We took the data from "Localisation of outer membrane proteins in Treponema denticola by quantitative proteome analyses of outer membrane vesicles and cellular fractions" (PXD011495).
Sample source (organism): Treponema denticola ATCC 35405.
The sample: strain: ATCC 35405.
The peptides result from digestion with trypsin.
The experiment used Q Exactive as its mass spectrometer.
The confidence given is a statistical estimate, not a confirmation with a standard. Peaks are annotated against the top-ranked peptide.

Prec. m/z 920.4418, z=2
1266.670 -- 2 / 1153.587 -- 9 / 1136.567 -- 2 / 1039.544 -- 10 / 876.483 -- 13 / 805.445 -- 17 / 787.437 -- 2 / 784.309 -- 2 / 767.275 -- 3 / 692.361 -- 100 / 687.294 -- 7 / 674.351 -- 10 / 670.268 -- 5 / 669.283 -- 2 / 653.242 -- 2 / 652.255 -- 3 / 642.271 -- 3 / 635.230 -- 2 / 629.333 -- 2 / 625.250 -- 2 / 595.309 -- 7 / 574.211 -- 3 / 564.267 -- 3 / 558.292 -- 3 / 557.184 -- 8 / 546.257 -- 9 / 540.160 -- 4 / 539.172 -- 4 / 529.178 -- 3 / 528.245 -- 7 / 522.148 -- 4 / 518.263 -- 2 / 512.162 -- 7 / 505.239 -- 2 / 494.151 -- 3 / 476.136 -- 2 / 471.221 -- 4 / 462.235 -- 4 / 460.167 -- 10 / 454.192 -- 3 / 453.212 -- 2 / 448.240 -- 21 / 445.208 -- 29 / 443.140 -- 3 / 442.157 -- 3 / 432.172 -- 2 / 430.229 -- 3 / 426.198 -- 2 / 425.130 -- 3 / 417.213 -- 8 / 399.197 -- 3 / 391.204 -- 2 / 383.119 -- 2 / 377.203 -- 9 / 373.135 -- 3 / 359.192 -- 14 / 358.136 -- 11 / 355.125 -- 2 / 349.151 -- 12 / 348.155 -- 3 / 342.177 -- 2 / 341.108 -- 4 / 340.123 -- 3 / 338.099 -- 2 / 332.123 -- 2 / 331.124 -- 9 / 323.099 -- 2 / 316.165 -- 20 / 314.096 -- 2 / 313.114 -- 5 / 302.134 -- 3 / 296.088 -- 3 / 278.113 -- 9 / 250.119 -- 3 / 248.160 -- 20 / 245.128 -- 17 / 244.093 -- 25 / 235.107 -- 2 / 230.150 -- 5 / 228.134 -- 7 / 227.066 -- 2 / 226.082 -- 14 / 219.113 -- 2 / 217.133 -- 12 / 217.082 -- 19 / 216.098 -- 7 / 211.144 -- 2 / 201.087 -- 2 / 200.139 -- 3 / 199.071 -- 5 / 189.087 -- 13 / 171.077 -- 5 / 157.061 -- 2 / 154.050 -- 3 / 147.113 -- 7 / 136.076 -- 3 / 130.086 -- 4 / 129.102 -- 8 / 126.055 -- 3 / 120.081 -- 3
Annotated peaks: [(147.113, "y1+ +K"), (248.160, "y2+ +T"), (377.203, "y3+ +E"), (448.240, "y4+ +A"), (595.309, "y5+ +F"), (692.361, "y6+ +P"), (805.445, "y7+ +L"), (876.483, "y8+ +A"), (1039.544, "y9+ +Y"), (1153.587, "y10+ +N"), (1266.670, "y11+ +L"), (217.082, "b2+ +SE"), (331.124, "b3+ +N"), (460.167, "b4+ +E"), (574.211, "b5+ +N"), (687.294, "b6+ +L"), (129.102, "y1-H2O+"), (130.086, "y1-NH3+"), (230.150, "y2-H2O+"), (359.192, "y3-H2O+"), (430.229, "y4-H2O+"), (674.351, "y6-H2O+"), (787.437, "y7-H2O+"), (1136.567, "y10-NH3+"), (199.071, "b2-H2O+"), (313.114, "b3-H2O+"), (314.096, "b3-NH3+"), (442.157, "b4-H2O+"), (443.140, "b4-NH3+"), (557.184, "b5-NH3+"), (669.283, "b6-H2O+"), (670.268, "b6-NH3+"), (784.309, "b7-NH3+"), (189.087, "a2+"), (432.172, "a4+"), (200.139, "int NL-CO"), (201.087, "int AE"), (211.144, "int LP"), (216.098, "int EN-CO"), (217.133, "int PF-CO"), (219.113, "int FA"), (226.082, "int EN-H2O"), (228.134, "int NL"), (235.107, "int YA"), (244.093, "int EN"), (245.128, "int PF"), (250.119, "int NY-CO"), (278.113, "int NY"), (302.134, "int AET"), (316.165, "int PFA"), (340.123, "int NEN-H2O"), (342.177, "int NLN"), (348.155, "int FAE"), (349.151, "int NYA"), (355.125, "int ENE-H2O"), (358.136, "int NEN"), (373.135, "int ENE"), (445.208, "int PFAE"), (462.235, "int LNYA"), (471.221, "int NENL"), (505.239, "int NLNY"), (546.257, "int PFAET"), (120.081, "imm(F)"), (136.076, "imm(Y)")]
Putative peptide: SENENLNYALPFAETK
Reliability: 99%
Runners-up: none found
Elemental formula: C81H122N20O29
Calculated monoisotopic mass: 1838.8687 Da
Precursor mass error: +0.2 ppm
Intensity explained: 84%
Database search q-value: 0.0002
Protein: Serine protease (TDE_1728, Q73LY4)
Protein positions: 217-232
Measured neutral mass: 1838.869 Da